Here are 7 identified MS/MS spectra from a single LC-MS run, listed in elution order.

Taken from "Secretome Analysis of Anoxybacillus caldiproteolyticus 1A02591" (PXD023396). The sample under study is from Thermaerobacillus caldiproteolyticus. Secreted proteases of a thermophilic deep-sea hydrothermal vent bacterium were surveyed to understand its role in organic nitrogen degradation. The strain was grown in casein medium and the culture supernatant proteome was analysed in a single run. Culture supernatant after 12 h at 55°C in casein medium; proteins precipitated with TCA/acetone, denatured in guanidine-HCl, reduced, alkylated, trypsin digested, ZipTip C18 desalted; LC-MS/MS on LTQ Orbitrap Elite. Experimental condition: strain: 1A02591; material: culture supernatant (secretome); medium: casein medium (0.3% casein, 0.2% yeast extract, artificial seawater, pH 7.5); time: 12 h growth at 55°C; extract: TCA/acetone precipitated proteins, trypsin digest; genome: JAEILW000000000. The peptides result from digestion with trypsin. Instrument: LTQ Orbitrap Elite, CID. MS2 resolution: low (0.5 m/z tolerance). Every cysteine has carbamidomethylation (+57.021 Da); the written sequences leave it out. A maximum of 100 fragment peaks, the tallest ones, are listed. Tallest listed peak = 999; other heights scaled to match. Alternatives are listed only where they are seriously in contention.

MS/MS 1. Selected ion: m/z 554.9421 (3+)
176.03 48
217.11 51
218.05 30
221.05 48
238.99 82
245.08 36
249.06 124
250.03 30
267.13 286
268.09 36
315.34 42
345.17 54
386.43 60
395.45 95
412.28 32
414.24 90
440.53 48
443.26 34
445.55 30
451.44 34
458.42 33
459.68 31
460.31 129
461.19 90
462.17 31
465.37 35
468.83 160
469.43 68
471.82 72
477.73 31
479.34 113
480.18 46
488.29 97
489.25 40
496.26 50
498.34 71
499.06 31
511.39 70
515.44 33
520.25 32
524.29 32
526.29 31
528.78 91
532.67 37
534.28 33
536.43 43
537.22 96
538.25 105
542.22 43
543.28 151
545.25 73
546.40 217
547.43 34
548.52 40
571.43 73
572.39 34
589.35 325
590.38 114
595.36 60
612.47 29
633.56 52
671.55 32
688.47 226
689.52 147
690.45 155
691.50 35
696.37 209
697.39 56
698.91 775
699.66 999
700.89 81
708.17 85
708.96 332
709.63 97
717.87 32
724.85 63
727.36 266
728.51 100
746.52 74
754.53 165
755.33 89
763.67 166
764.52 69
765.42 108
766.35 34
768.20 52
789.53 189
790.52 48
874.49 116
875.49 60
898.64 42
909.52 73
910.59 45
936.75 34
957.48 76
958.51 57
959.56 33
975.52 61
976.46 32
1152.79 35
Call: HEPFTDFTVEANKK
Match confidence: 0.99
Also possible: none in contention
PTMs: none
Backbone bonds with an ion: 9 of 13
From protein: 1-pyrroline-5-carboxylate dehydrogenase (rocA, A0A7V9ZA40)
Ions assigned:
y4	460.31
y5 +E	589.35
y6 +V	688.47
y7 +T	789.53
y7 2+	395.45
y8 2+ +F	468.83
y9 2+ +D	526.29
y10 +T	1152.79
y12 2+ +PF	698.91
y13 2+ +E	763.67
b2 +HE	267.13
b4 +PF	511.39
b5 +T	612.47
b6 +D	727.36
b7 +F	874.49
b8 +T	975.52
b8 2+	488.29
b9 2+ +V	538.25
y4-NH3	443.26
y13-H2O 2+	754.53
b2-H2O	249.06
b8-H2O	957.48
b8-H2O 2+	479.34
b9-H2O 2+	528.78
y5 M+1	590.38
b6 M+1	728.51
y7 M+1	790.52
b7 M+1	875.49
b8-H2O M+1	958.51
b8 M+1	976.46

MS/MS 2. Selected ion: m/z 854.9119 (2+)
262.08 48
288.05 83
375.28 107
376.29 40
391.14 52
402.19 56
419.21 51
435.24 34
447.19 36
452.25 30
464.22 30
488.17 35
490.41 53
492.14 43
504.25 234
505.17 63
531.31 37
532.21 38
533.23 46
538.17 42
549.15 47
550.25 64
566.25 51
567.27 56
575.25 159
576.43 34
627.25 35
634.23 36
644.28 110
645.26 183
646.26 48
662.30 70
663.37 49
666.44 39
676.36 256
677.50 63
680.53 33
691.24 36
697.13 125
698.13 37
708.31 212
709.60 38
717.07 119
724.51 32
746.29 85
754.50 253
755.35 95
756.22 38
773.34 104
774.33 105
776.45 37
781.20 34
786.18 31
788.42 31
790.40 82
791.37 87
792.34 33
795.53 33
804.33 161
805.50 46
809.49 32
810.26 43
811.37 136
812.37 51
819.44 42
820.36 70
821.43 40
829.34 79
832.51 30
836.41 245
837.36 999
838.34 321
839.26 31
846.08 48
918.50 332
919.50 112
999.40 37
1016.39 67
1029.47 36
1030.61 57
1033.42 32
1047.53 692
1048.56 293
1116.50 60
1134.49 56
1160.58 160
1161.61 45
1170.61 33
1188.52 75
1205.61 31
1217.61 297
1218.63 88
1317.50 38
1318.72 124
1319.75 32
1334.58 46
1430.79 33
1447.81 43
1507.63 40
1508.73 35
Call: FENTGIENQTAELSR
Match confidence: 0.99
Also possible: none in contention
PTMs: none
Backbone bonds with an ion: 12 of 14
From protein: YugN-like family protein (HNR31_000886, A0A7W0BX24)
Ions assigned:
y2 +SR	262.08
y3 +L	375.28
y4 +E	504.25
y5 +A	575.25
y6 +T	676.36
y7 +Q	804.33
y8 +N	918.50
y9 +E	1047.53
y10 +I	1160.58
y11 +G	1217.61
y12 +T	1318.72
y13 2+ +N	717.07
b3 +FEN	391.14
b4 +T	492.14
b5 +G	549.15
b6 +I	662.30
b7 +E	791.37
b9 +NQ	1033.42
b10 +T	1134.49
b11 +A	1205.61
b12 +E	1334.58
b13 +L	1447.81
y9-H2O	1029.47
b5-H2O	531.31
b5-NH3	532.21
b6-H2O	644.28
b6-NH3	645.26
b7-H2O	773.34
b7-NH3	774.33
b9-NH3	1016.39
b10-H2O	1116.50
b11-NH3	1188.52
b12-NH3	1317.50
a4	464.22
a6	634.23
y4 M+1	505.17
y5 M+1	576.43
b6-NH3 M+1	646.26
y6 M+1	677.50
b7 M+1	792.34
y7 M+1	805.50
y8 M+1	919.50
y9 M+1	1048.56
y10 M+1	1161.61
y11 M+1	1218.63
y12 M+1	1319.75

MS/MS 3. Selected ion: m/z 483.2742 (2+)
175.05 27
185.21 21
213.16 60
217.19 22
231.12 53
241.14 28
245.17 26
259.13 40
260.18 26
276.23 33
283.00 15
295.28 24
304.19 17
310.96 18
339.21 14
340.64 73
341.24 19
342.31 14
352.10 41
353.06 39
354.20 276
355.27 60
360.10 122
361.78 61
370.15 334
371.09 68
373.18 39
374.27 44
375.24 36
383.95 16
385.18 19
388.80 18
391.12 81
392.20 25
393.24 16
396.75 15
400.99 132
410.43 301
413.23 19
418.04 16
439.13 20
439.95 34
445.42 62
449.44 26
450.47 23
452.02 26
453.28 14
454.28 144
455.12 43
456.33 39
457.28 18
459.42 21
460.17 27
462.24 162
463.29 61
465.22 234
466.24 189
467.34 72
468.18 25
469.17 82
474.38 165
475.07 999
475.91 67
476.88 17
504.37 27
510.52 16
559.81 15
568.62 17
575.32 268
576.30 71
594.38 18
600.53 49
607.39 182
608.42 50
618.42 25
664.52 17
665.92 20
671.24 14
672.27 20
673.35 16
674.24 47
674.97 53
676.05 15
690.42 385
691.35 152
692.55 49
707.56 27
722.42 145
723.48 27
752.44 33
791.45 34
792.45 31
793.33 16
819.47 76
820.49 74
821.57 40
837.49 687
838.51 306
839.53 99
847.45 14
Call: KFDLSSLR
Match confidence: 0.99
Also possible: none in contention
PTMs: none
Backbone bonds with an ion: 5 of 7
From protein: acetate--CoA ligase (HNR31_000583, A0A7W0BWT8)
Ions assigned:
y1 +R	175.05
y4 +SSL	462.24
y5 +L	575.32
y6 +D	690.42
y7 +F	837.49
b2 +KF	276.23
b3 +D	391.12
b4 +L	504.37
b7 +SSL	791.45
y7-H2O	819.47
y7-H2O 2+	410.43
b2-NH3	259.13
b3-H2O	373.18
b3-NH3	374.27
p-H2O 2+	474.38
p-NH3 2+	475.07
b3 M+1	392.20
y4 M+1	463.29
y5 M+1	576.30
y6 M+1	691.35
y7 M+1	838.51

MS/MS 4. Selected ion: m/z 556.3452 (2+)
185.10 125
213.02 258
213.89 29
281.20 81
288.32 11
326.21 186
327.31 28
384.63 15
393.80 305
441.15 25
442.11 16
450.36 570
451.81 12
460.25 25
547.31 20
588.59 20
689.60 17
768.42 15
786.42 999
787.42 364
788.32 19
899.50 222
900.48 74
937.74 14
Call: VLLPTQTAIR
Match confidence: 0.99
Also possible: none in contention
PTMs: none
Backbone bonds with an ion: 3 of 9
From protein: Isocitrate lyase (HNR31_001611, A0A7W0BYS1)
Ions assigned:
y4	460.25
y7 +PTQ	786.42
y7 2+	393.80
y8 +L	899.50
y8 2+	450.36
b2 +VL	213.02
b3 +L	326.21
y7-H2O	768.42
y8-H2O 2+	441.15
a2	185.10
y7 M+1	787.42
y8 M+1	900.48

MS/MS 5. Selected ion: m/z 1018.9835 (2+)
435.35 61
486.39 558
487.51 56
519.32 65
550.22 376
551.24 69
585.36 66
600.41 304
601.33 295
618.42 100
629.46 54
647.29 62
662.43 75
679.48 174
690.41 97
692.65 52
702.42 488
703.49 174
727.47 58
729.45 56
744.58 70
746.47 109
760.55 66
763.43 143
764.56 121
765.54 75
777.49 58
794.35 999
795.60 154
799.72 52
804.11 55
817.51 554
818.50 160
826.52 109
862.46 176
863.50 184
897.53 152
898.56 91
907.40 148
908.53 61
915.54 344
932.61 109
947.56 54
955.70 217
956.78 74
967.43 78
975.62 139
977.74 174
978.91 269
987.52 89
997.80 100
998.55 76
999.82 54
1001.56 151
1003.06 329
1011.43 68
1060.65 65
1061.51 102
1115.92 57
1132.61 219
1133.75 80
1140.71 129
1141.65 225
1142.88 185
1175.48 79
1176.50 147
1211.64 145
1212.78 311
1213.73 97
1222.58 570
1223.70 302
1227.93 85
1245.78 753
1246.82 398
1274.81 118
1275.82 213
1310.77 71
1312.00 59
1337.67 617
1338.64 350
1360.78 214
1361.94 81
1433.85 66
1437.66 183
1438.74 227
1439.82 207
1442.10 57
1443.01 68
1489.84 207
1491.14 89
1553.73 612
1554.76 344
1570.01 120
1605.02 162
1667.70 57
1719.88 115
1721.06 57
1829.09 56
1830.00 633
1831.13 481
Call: AHPYEEVAYDVYPLENK
Match confidence: 0.90
Also possible: none in contention
PTMs: none
Backbone bonds with an ion: 7 of 16
From protein: GTP cyclohydrolase 1 type 2 homolog (HNR31_000261, A0A7V9Z3R7)
Ions assigned:
y5	600.41
y6 +Y	763.43
y7 +V	862.46
y8 +D	977.74
y9 +Y	1140.71
y10 +A	1211.64
y11 +V	1310.77
b6	727.47
b7 +V	826.52
b8 +A	897.53
b9 +Y	1060.65
b10 +D	1175.48
b11 +V	1274.81
b12 +Y	1437.66
y6-NH3	746.47
b8 M+1	898.56

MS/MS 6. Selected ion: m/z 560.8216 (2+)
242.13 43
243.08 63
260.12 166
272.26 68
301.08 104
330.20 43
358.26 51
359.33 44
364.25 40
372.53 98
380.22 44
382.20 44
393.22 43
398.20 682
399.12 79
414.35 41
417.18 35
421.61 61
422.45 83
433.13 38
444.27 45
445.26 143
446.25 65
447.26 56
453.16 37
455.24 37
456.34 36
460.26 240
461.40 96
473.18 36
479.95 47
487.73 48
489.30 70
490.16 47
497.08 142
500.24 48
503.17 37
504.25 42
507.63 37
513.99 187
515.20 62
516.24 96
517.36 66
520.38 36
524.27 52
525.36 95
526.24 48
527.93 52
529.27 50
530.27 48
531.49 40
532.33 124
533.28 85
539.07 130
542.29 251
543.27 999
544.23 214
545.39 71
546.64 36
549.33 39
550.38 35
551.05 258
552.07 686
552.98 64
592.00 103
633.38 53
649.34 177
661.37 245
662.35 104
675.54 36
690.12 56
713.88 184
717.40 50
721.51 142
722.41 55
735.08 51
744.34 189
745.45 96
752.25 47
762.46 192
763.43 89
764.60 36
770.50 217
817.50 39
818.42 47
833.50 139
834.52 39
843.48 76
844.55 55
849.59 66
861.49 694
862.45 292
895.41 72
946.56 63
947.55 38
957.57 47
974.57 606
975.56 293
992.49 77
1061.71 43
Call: RDLFETVLK
Match confidence: 0.99
Also possible: none in contention
PTMs: none
Backbone bonds with an ion: 6 of 8
From protein: Glucose-6-phosphate isomerase (pgi, A0A7W0BZ26)
Ions assigned:
y2 +LK	260.12
y3 +V	359.33
y4 +T	460.26
y7 +LFE	849.59
b2 +RD	272.26
b4 +LF	532.33
b5 +E	661.37
b6 +T	762.46
b7 +V	861.49
b8 +L	974.57
b6-H2O	744.34
b7-H2O	843.48
b8-NH3	957.57
a5	633.38
a7	833.50
p-H2O 2+	552.07
y4 M+1	461.40
b5 M+1	662.35
b6-H2O M+1	745.45
b6 M+1	763.43
b7 M+1	862.45
b8 M+1	975.56

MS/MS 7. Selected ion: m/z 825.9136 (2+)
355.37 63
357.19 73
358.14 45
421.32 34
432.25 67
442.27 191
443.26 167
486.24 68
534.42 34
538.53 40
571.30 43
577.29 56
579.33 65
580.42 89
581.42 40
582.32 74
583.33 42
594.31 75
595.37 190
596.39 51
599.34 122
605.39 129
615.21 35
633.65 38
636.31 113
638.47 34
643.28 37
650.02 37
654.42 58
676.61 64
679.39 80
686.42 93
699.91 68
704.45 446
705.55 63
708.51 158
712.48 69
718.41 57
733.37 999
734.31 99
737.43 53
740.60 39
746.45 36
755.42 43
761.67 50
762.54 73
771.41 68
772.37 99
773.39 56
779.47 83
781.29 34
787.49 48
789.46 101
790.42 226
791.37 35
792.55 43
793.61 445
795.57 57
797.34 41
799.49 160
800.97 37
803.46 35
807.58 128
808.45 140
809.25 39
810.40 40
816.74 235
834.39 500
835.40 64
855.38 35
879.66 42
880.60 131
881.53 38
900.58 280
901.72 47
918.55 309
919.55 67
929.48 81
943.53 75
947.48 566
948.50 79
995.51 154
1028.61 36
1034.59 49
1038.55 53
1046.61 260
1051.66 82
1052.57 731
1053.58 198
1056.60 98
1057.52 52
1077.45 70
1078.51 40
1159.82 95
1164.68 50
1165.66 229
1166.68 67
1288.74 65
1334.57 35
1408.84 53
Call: AYGAELVLTPGSEGMR
Match confidence: 0.99
Also possible: none in contention
PTMs: none
Backbone bonds with an ion: 8 of 15
From protein: Cysteine synthase (HNR31_003544, A0A7W0BZF2)
Ions assigned:
y5	579.33
y6 +G	636.31
y7 +P	733.37
y8 +T	834.39
y9 +L	947.48
y10 +V	1046.61
y11 2+ +L	580.42
y15 2+	790.42
b6	605.39
b7 +V	704.45
b9 +LT	918.55
y9-H2O	929.48
y10-H2O	1028.61
b7-H2O	686.42
b8-H2O	799.49
b9-H2O	900.58
a6	577.29
a8	789.46
y11 or b12	1159.82
b7 M+1	705.55
y7 M+1	734.31
y8 M+1	835.40
b9-H2O M+1	901.72
b9 M+1	919.55
y9 M+1	948.50